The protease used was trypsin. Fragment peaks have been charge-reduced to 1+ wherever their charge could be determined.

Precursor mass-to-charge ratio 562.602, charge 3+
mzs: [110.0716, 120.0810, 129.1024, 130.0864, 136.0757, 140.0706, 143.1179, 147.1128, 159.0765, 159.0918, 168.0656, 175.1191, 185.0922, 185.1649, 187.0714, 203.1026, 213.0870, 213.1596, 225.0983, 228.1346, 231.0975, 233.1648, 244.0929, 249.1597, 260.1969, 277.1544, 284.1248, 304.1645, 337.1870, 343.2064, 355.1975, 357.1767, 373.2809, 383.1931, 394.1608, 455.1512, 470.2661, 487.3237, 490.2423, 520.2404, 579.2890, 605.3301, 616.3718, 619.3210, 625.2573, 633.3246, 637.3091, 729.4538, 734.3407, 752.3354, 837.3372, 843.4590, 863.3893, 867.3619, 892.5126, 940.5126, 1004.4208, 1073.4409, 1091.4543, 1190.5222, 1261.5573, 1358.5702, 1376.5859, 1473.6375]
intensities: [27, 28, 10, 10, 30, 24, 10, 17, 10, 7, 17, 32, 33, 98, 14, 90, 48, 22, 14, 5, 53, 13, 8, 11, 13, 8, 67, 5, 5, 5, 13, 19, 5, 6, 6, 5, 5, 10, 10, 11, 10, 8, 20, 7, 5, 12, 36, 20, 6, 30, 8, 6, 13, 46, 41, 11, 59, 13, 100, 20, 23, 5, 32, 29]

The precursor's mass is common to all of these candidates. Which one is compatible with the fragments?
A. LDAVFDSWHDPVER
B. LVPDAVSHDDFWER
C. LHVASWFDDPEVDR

Option: B; peptide: LVPDAVSHDDFWER. Compare the matched b and y ions: 2 for A, 13 for B and 1 for C.

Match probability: 99%
Fragment annotation:
110.0716	Imm-H
120.0810	Imm-F
159.0765	internal DA-CO
159.0918	Imm-W
175.1191	y1
185.0922	internal PD-CO
185.1649	a2
187.0714	internal DA
213.0870	internal PD
213.1596	b2
225.0983	internal SH
284.1248	internal PDA
304.1645	y2
383.1931	internal VPDA
455.1512	internal SHDD
490.2423	y3
637.3091	y4
752.3354	y5
867.3619	y6
1004.4208	y7
1073.4409	y8-H2O
1091.4543	y8
1190.5222	y9
1261.5573	y10
1358.5702	y11-H2O
1376.5859	y11
1473.6375	y12